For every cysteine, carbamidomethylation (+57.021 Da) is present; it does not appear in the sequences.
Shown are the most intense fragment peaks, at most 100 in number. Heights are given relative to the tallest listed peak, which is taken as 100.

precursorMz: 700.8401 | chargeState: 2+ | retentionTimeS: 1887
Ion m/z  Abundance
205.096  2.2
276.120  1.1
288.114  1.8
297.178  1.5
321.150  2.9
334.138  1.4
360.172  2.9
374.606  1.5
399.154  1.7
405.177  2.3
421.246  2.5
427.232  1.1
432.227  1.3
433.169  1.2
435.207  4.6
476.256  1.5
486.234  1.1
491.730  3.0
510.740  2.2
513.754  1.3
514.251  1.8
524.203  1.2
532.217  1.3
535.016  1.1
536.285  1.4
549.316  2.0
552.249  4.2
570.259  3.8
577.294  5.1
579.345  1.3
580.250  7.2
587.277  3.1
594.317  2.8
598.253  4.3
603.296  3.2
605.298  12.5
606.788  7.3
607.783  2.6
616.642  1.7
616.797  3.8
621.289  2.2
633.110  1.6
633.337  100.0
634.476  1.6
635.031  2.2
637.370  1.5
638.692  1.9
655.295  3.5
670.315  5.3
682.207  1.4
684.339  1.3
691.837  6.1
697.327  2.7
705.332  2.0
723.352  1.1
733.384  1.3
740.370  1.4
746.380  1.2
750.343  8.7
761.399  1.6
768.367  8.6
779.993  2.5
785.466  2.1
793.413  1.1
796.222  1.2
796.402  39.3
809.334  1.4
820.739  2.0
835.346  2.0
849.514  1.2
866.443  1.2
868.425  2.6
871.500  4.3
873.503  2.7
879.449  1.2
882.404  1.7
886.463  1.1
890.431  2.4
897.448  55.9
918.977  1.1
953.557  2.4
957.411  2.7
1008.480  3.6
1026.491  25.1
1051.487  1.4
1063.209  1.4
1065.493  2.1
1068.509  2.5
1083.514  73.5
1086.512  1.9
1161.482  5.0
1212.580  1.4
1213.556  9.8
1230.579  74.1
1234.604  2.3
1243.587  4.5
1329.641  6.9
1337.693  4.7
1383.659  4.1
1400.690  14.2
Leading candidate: AVFGETYPDFVR - very strong
Mods: none
Error: -8.3 ppm
Bond coverage: 8 of 11
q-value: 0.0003
Order not shown by the fragments: D9-R12
Ions assigned: y4 (536.285), y5 (633.337), y6 (796.402), y7 (897.448), y8 (1026.491), y8++ (513.754), y9 (1083.514), y10 (1230.579), y11 (1329.641), b6 (605.298), b7 (768.367), y8-H2O (1008.480), y9-H2O (1065.493), y10-H2O (1212.580), y10-NH3 (1213.556), y10-H2O++ (606.788), b5-H2O (486.234), b7-H2O (750.343), precursor-H2O++ (691.837), precursor (1400.690), int. FG (205.096), int. FGE (334.138)

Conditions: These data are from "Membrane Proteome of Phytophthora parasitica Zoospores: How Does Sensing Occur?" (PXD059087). The sample analysed here came from Phytophthora nicotianae. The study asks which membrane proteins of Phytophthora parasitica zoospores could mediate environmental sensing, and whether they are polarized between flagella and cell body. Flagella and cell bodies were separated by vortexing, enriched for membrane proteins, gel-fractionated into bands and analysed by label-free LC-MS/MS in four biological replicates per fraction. The proteins were cleaved with trypsin. These spectra were measured on timsTOF Pro.